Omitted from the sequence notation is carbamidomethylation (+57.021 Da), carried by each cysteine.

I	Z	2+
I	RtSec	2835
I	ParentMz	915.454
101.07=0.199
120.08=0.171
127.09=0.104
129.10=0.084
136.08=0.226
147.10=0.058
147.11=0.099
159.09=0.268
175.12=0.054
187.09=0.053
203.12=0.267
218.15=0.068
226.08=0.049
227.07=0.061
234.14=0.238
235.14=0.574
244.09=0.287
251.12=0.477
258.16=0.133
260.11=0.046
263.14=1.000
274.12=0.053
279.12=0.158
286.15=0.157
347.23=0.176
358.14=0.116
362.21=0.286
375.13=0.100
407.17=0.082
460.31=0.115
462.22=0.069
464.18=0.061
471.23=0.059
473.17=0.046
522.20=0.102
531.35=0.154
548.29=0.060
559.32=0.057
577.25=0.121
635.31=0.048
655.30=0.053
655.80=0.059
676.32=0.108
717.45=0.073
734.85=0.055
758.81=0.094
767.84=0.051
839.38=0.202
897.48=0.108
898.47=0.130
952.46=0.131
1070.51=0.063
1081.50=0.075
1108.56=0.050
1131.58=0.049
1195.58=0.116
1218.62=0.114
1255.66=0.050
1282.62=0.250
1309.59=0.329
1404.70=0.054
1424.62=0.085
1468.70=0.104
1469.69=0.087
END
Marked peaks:
129.10 y1-H2O
136.08 immonium Y
147.11 y1
159.09 immonium W
234.14 y2
235.14 a2
258.16 internal VW-CO
263.14 b2
274.12 internal WS
286.15 internal VW
347.23 y3
362.21 b3
460.31 y4
531.35 y5
548.29 b4
717.45 y7
734.85 y13^2
1108.56 y10
1195.58 y11
1218.62 y12-CH4SO
1282.62 y12
1404.70 y13-CH4SO
1468.70 y13
Best hit: YVVWSSDM[Oxidation]ESVALLSK - 0.99
PTMs: oxidation on M8; Formula: C82H128N18O27S; Monoisotopic mass: 1828.8917 Da; Observed mass: 1828.893 Da; Stretches of unproven order: Y1-V2, D7-E9, S10-V11
Apparently also in the isolation window: FMQDPMEIYVDDEAK (2+), giving y2 218.15, b2 279.12, b3 407.17, y4 462.22, b4 522.20, y5 577.25, y6 676.32, y7 839.38, y8 952.46, y9 1081.50, y11 1309.59, y12 1424.62

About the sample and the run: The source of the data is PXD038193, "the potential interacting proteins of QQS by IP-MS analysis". Source species: Arabidopsis thaliana. Digestion protease: trypsin. Acquired on LTQ with HCD.